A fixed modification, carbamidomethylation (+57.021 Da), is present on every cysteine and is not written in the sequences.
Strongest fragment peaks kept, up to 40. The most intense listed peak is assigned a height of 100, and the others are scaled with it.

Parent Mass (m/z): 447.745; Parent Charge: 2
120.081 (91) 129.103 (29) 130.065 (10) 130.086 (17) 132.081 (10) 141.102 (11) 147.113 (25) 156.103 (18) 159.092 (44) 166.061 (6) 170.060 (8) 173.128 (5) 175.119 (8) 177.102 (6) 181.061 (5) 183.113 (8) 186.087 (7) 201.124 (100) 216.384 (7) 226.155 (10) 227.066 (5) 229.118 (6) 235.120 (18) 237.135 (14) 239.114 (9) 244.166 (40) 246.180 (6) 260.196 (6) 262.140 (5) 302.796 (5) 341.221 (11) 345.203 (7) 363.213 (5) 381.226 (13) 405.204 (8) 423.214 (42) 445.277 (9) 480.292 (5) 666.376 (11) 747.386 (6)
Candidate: DIWVHPK (very strong, 99%)
Modifications: none
Elemental formula: C43H63N11O10
Theoretical neutral mass: 893.4759 Da
Observed mass: 893.475 Da
Order not shown by the fragments: D1-I2
Fragment ions:
129.10 y1-H2O
130.09 y1-NH3
147.11 y1
159.09 imm W
201.12 a2
226.16 y2-H2O
229.12 b2
244.17 y2
363.21 y3-H2O
381.23 y3
423.21 int. WVH
480.29 y4
666.38 y5

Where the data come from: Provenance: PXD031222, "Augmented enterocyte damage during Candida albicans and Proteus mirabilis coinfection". The study covers Candida albicans and Proteus mirabilis HI4320. Recorded for this sample: strain: HI4320; medium: KBM cell culture medium; treatment: none (unconditioned medium); time: 5 h. Proteins were proteolysed with trypsin. Instrument for these spectra: Q Exactive HF.